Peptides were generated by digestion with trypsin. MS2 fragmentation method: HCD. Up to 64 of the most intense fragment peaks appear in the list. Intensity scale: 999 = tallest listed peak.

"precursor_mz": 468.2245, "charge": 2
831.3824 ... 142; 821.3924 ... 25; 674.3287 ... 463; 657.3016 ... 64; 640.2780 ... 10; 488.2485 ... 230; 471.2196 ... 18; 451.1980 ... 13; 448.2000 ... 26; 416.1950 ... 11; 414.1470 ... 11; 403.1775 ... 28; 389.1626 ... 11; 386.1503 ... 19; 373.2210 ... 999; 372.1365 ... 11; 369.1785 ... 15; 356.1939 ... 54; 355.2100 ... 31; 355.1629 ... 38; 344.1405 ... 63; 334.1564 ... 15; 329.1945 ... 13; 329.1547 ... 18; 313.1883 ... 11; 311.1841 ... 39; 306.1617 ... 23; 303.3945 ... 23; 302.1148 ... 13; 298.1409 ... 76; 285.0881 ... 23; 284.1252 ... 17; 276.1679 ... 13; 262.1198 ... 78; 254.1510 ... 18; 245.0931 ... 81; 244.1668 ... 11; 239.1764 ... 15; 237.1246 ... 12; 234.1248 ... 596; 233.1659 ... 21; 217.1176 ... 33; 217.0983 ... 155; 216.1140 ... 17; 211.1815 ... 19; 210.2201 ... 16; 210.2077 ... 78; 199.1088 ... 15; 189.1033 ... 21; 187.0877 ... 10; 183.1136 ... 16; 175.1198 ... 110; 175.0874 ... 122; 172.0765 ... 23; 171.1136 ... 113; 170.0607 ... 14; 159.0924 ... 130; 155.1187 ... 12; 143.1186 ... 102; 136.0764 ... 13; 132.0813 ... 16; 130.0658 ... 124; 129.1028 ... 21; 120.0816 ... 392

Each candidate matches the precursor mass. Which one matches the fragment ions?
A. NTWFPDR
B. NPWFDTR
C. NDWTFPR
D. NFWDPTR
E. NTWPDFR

Option D, NFWDPTR.

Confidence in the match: very strong
Peak assignments: 175.1198 is y1, 276.1679 is y2, 373.2210 is y3, 488.2485 is y4, 674.3287 is y5, 821.3924 is y6, 262.1198 is b2, 448.2000 is b3, 355.2100 is y3-H2O, 356.1939 is y3-NH3, 471.2196 is y4-NH3, 657.3016 is y5-NH3, 329.1547 is y5-NH3^2, 245.0931 is b2-NH3, 234.1248 is a2, 171.1136 is internal PT-CO, 199.1088 is internal PT, 302.1148 is internal WD, 306.1617 is internal FW-CO, 334.1564 is internal FW, 120.0816 is Imm-F, 159.0924 is Imm-W